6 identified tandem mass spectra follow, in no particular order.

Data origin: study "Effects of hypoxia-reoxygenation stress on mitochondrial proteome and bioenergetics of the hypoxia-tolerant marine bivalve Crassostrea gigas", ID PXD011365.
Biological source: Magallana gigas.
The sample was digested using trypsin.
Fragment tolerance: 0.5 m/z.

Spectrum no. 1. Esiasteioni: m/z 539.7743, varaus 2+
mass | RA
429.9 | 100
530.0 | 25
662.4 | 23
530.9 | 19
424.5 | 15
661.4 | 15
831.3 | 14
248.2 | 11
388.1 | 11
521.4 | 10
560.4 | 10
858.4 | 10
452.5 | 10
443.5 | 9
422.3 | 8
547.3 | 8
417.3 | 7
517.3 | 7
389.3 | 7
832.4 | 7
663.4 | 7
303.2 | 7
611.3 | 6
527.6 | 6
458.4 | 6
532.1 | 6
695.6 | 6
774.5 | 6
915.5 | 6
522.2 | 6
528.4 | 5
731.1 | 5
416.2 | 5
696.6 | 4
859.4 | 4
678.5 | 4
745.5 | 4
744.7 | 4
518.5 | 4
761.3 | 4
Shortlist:
- YGPVDALDTK (0.99)
Modified residues: none; Elemental formula: C48H75N11O17; Calculated monoisotopic mass: 1077.5342 Da; Error: -0.2 ppm; Cleavages seen: 6 of 9
Annotated peaks: y2+ = 248.2; b4+ = 417.3; y8++ = 429.9; y5+ = 547.3; y6+ = 662.4; y6+ iso1 = 663.4; y7+ = 761.3; b8+ = 831.3; b8+ iso1 = 832.4; y8+ = 858.4; y8+ iso1 = 859.4; y9+ = 915.5

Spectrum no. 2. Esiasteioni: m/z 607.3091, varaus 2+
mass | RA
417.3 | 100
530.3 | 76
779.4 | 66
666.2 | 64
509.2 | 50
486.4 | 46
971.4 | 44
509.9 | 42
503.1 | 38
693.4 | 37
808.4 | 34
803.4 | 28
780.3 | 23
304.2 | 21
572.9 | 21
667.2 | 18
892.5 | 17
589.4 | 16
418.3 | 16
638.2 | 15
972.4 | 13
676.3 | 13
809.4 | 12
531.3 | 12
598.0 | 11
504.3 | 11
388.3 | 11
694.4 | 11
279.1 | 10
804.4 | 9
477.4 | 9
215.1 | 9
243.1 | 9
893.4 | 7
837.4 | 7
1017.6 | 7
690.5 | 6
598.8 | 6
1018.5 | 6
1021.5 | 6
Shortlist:
- EIYDYILER (0.99)
Modified residues: none; Elemental formula: C56H84N12O18; Calculated monoisotopic mass: 1212.6027 Da; Error: +0.8 ppm; Cleavages seen: 6 of 8
Annotated peaks: a2+ = 215.1; b2+ = 243.1; y2+ = 304.2; b3-H2O+ = 388.3; y3+ = 417.3; y3+ iso1 = 418.3; y7-H2O++ = 477.4; y7++ = 486.4; b4-H2O+ = 503.1; b4-H2O+ iso1 = 504.3; y4+ = 530.3; y4+ iso1 = 531.3; b5-H2O+ = 666.2; b5-H2O+ iso1 = 667.2; y5-NH3+ = 676.3; y5+ = 693.4; y5+ iso1 = 694.4; b6-H2O+ = 779.4; b6-H2O+ iso1 = 780.3; y6+ = 808.4; y6+ iso1 = 809.4; b7-H2O+ = 892.5; y7+ = 971.4; y7+ iso1 = 972.4; b8-H2O+ = 1021.5

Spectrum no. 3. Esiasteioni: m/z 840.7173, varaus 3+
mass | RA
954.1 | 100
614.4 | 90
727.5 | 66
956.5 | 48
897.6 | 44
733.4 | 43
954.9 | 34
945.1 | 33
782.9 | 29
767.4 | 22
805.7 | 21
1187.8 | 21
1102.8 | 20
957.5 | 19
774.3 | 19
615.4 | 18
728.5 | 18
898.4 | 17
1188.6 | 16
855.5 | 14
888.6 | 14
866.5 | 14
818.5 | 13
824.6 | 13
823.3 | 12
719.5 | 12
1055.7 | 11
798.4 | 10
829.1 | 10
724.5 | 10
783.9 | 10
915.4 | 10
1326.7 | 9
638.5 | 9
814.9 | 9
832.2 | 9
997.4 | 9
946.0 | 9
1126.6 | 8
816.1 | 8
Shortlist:
- DMEHSMNADVDGYVTQLPAEGLK (0.90)
Modified residues: none; Elemental formula: C106H166N28O39S2; Calculated monoisotopic mass: 2519.1308 Da; Error: -0.3 ppm; Cleavages seen: 8 of 22
Annotated peaks: y6+ = 614.4; y6+ iso1 = 615.4; y12++ = 638.5; b13-H2O++ = 724.5; y7+ = 727.5; y7+ iso1 = 728.5; b13++ = 733.4; b14++ = 782.9; b15-H2O++ = 824.6; y8+ = 855.5; b16-H2O++ = 888.6; b16++ = 897.6; b17-H2O++ = 945.1; b17++ = 954.1; y9+ = 956.5; y9+ iso1 = 957.5; y10+ = 1055.7; b20++ = 1102.8; b22++ = 1187.8

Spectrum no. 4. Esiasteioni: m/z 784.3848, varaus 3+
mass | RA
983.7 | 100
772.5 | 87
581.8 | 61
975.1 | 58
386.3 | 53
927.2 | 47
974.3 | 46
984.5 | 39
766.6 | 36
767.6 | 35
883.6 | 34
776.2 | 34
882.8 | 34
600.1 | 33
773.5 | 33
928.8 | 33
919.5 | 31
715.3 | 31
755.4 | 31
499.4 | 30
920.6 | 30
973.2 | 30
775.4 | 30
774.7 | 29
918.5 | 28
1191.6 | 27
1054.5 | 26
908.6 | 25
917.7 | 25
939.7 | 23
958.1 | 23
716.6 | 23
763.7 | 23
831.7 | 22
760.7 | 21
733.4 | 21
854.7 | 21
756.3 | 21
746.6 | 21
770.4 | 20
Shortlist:
- DGC[+57.0215]EGTIKPDIVFFGESLPNR (0.90)
Modified residues: carbamidomethylation on C3; Elemental formula: C103H159N27O34S; Calculated monoisotopic mass: 2350.1263 Da; Error: +2.6 ppm; Cleavages seen: 6 of 20
Annotated peaks: y3+ = 386.3; y4+ = 499.4; y6+ or b7-H2O+ = 715.3; b7+ = 733.4; y7+ = 772.5; y7+ iso1 = 773.5; b16++ = 883.6; y8+ = 919.5; b17++ = 927.2; b18++ = 983.7

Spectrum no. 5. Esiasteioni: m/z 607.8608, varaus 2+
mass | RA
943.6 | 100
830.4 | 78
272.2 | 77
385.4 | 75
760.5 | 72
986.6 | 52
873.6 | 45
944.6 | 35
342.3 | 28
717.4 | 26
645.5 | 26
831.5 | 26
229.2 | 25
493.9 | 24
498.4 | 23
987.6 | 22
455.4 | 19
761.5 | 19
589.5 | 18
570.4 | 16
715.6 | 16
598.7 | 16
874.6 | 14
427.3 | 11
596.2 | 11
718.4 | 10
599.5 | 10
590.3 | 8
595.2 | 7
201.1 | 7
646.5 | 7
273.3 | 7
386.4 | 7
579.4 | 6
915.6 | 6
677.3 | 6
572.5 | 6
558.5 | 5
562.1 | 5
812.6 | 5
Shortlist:
- VELIDFLIPR (0.99)
Modified residues: none; Elemental formula: C58H95N13O15; Calculated monoisotopic mass: 1213.7071 Da; Error: -0.0 ppm; Cleavages seen: 8 of 9
Annotated peaks: a2+ = 201.1; b2+ = 229.2; y2+ = 272.2; b3+ = 342.3; y3+ = 385.4; y3+ iso1 = 386.4; a4+ = 427.3; b4+ = 455.4; y8++ = 493.9; y4+ = 498.4; y9++ = 558.5; b5+ = 570.4; y5+ = 645.5; y5+ iso1 = 646.5; b6+ = 717.4; b6+ iso1 = 718.4; y6+ = 760.5; y6+ iso1 = 761.5; b7-H2O+ = 812.6; b7+ = 830.4; b7+ iso1 = 831.5; y7+ = 873.6; y7+ iso1 = 874.6; a8+ = 915.6; b8+ = 943.6; b8+ iso1 = 944.6; y8+ = 986.6; y8+ iso1 = 987.6

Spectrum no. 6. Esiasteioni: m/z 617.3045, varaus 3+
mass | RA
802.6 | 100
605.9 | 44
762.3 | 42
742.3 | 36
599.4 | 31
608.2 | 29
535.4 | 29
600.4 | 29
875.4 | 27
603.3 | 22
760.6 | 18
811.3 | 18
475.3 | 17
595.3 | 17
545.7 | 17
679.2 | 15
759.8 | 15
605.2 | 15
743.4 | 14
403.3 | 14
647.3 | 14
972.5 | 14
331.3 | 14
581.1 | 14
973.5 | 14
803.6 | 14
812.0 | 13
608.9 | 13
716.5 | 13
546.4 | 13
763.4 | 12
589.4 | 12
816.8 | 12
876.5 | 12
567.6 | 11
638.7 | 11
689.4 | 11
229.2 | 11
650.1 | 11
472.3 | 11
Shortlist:
- IDPNYLQTYFGYVEK (0.90)
Modified residues: none; Elemental formula: C88H124N18O26; Calculated monoisotopic mass: 1848.8934 Da; Error: -0.9 ppm; Cleavages seen: 5 of 14
Annotated peaks: b2+ = 229.2; y5+ = 595.3; b5+ = 603.3; b6+ = 716.5; y6+ = 742.3; y6+ iso1 = 743.4; y13-H2O++ = 802.6; y13++ = 811.3